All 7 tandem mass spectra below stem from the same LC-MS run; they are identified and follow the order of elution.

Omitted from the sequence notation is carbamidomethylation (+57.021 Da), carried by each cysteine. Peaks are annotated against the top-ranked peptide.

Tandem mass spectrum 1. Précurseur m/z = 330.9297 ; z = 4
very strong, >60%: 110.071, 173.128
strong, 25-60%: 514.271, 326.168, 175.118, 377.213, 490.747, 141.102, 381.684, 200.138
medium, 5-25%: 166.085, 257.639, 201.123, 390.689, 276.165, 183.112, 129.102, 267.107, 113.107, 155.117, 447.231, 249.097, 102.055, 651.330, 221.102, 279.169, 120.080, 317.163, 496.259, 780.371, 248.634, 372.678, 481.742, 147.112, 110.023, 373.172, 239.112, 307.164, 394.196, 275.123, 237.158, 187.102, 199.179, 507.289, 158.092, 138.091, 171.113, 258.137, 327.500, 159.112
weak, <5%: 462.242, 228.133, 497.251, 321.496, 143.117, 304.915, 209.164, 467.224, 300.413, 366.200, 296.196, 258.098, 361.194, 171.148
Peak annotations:
175.118: y1
276.165: y2
377.213: y3
514.271: y4
257.639: y4^2
651.330: y5
326.168: y5^2
780.371: y6
390.689: y6^2
447.231: y7^2
490.747: y8^2
327.500: y8^3
228.133: b2
158.092: y1-NH3
496.259: y4-H2O
248.634: y4-H2O^2
317.163: y5-H2O^2
381.684: y6-H2O^2
481.742: y8-H2O^2
200.138: a2
173.128: internal LS-CO
183.112: internal LS-H2O
201.123: internal LS
221.102: internal HT-H2O
239.112: internal HT
249.097: internal EH-H2O
267.107: internal EH
275.123: internal HH
467.224: internal SLEH
102.055: immonium E
110.071: immonium H
Possible identities:
#1 NLLSLEHHTTR (99%)
Error: -3.7 ppm

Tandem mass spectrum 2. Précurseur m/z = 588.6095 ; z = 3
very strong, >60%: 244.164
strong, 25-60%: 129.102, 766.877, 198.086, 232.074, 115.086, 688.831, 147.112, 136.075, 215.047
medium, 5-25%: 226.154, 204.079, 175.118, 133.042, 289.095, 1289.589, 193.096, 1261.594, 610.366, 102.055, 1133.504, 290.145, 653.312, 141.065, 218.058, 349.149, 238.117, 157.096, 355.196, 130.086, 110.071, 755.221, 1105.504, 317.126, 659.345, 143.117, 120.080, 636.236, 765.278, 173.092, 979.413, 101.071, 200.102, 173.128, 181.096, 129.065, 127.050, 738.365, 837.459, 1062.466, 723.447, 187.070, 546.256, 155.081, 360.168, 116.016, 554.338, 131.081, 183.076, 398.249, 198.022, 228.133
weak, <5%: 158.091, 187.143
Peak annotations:
147.112: y1
244.164: y2
979.413: y8
653.312: y11^2
688.831: y12^2
738.365: y13^2
766.877: y14^2
232.074: b2
289.095: b3
129.102: y1-H2O
130.086: y1-NH3
226.154: y2-H2O
355.196: y3-H2O
204.079: a2
228.133: internal GVA
317.126: internal CGV
398.249: internal AGIR
102.055: immonium E
133.042: immonium C(cam)
136.075: immonium Y
Possible identities:
#1 ACGVAGIRPGEYCEPK (90%)
Error: -3.6 ppm

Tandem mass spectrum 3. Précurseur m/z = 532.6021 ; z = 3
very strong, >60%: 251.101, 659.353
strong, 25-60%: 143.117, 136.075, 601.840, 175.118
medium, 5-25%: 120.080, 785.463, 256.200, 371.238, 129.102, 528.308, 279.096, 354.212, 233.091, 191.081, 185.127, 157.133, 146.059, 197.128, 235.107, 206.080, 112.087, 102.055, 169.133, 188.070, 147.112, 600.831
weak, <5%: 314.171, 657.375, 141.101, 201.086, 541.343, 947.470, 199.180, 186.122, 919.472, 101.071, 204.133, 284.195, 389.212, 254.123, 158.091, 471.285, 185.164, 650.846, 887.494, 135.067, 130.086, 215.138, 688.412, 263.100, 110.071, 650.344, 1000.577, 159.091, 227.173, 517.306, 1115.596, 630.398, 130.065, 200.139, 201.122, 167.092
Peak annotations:
175.118: y1
371.238: y3
186.122: y3^2
541.343: y5
688.412: y6
785.463: y7
471.285: y8^2
528.308: y9^2
601.840: y10^2
659.353: y11^2
279.096: b2
158.091: y1-NH3
354.212: y3-NH3
650.344: y11-H2O^2
650.846: y11-NH3^2
251.101: a2
169.133: internal PV-CO
197.128: internal PV
235.107: internal DF-CO
263.100: internal DF
112.087: immonium R-NH3
120.080: immonium F
136.075: immonium Y
Possible identities:
#1 DYDFNRPFGIPVR (99%)
Error: -3.0 ppm

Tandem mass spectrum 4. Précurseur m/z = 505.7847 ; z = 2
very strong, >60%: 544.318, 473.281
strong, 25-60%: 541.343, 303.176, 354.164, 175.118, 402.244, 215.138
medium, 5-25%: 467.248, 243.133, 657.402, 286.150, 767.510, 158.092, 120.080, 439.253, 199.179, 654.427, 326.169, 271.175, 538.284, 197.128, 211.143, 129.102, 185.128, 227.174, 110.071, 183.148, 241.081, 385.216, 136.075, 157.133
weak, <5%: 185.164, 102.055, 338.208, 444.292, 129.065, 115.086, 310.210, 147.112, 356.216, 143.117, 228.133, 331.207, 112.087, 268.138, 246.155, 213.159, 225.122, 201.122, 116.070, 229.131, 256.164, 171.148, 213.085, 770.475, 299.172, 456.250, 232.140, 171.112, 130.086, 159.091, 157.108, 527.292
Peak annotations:
175.118: y1
246.155: y2
303.176: y3
402.244: y4
473.281: y5
544.318: y6
657.402: y7
241.081: b2
354.164: b3
467.248: b4
538.284: b5
157.108: y1-H2O
158.092: y1-NH3
229.131: y2-NH3
286.150: y3-NH3
385.216: y4-NH3
456.250: y5-NH3
527.292: y6-NH3
213.085: a2
326.169: a3
439.253: a4
129.065: internal GA
143.117: internal AV-CO
157.133: internal LA-CO
171.112: internal AV
185.128: internal LA
199.179: internal LL-CO
227.174: internal LL
228.133: internal AVG
256.164: internal LAA
299.172: internal AAVG
102.055: immonium E
112.087: immonium R-NH3
Possible identities:
#1 [-17.0265]-QELLAAVGAR (99%)
Error: -0.8 ppm
Likely co-fragmented peptide: EILLPLVGR [z=2] - y2 232.140, b2 243.133, y3 331.207, b3 356.216, y4 444.292, y5 541.343, y6 654.427, y7 767.510

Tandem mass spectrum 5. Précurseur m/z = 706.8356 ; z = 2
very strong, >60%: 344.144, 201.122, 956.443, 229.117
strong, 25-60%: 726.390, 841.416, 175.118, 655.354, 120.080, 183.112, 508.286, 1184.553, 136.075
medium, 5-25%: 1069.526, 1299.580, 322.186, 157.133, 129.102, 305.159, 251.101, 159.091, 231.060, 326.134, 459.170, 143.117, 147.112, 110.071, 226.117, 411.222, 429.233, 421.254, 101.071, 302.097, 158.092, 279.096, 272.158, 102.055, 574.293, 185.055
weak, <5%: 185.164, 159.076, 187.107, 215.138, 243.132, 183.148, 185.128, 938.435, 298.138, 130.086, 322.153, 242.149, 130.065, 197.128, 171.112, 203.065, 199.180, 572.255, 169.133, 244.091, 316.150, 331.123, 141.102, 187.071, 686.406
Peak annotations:
175.118: y1
322.186: y2
421.254: y3
508.286: y4
655.354: y5
726.390: y6
841.416: y7
956.443: y8
1069.526: y9
1184.553: y10
1299.580: y11
229.117: b2
344.144: b3
572.255: b5
158.092: y1-NH3
305.159: y2-NH3
938.435: y8-H2O
326.134: b3-H2O
201.122: a2
316.150: a3
159.076: internal DA-CO
187.071: internal DA
187.107: internal SV
203.065: internal DD-CO
231.060: internal DD
302.097: internal DDA
459.170: internal DDLD
120.080: immonium F
Possible identities:
#1 LDDLDDAFSVFR (99%)
Error: -3.8 ppm

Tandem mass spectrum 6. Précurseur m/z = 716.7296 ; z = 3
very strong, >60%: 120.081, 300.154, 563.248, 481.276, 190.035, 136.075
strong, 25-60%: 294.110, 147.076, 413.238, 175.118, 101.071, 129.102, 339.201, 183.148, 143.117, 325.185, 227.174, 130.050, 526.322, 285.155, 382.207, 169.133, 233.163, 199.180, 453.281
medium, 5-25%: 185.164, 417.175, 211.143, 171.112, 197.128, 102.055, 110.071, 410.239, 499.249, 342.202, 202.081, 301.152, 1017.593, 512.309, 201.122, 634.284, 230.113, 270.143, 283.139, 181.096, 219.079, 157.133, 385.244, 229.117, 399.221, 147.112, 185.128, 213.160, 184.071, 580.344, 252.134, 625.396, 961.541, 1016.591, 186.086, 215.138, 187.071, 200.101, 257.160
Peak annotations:
147.076: y1
294.110: y2
563.248: y5
634.284: y6
187.071: b2
300.154: b3
413.238: b4
526.322: b5
625.396: b6
130.050: y1-NH3
230.113: y2-CH4SO
301.152: y3-CH4SO
499.249: y5-CH4SO
385.244: a4
252.134: internal APT-H2O
270.143: internal APT
285.155: internal VQG
325.185: internal PVQ
339.201: internal PIQ
342.202: internal DLL
382.207: internal PVQG
410.239: internal PIQA
481.276: internal PVQGV
101.071: immonium Q
Possible identities:
#1 ADLLLVPVQGVPIQAAPTAM[+15.9949]Q (90%)
Error: +0.4 ppm

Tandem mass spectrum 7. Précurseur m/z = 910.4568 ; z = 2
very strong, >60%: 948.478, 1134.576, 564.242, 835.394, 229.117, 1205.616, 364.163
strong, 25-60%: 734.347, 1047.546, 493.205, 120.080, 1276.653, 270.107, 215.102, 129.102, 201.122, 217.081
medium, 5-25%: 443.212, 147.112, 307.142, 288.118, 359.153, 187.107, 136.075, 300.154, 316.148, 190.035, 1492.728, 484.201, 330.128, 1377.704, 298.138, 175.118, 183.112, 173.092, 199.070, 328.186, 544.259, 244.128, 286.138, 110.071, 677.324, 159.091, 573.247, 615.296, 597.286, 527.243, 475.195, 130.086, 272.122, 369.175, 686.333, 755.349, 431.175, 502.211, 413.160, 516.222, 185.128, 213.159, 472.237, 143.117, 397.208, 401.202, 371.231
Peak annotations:
147.112: y1
307.142: y2
364.163: y3
493.205: y4
564.242: y5
677.324: y6
734.347: y7
835.394: y8
948.478: y9
1047.546: y10
1134.576: y11
1205.616: y12
1276.653: y13
1377.704: y14
1492.728: y15
229.117: b2
328.186: b3
443.212: b4
544.259: b5
615.296: b6
686.333: b7
129.102: y1-H2O
130.086: y1-NH3
475.195: y4-H2O
597.286: b6-H2O
755.349: b8-H2O
201.122: a2
173.092: internal TA
185.128: internal IA
187.107: internal SV
199.070: internal DT-H2O
213.159: internal VI
215.102: internal DV
217.081: internal DT
244.128: internal TAA
270.107: internal DTA-H2O
288.118: internal DTA
298.138: internal VDT-H2O
316.148: internal VDT
330.128: internal DVD
359.153: internal DTAA
431.175: internal DVDT
Possible identities:
#1 LDVDTAASVITGIAEGCK (99%)
Error: -2.4 ppm

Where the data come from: Cleaved with trypsin. The measurements used Q Exactive HF as the mass spectrometer and HCD for fragmentation.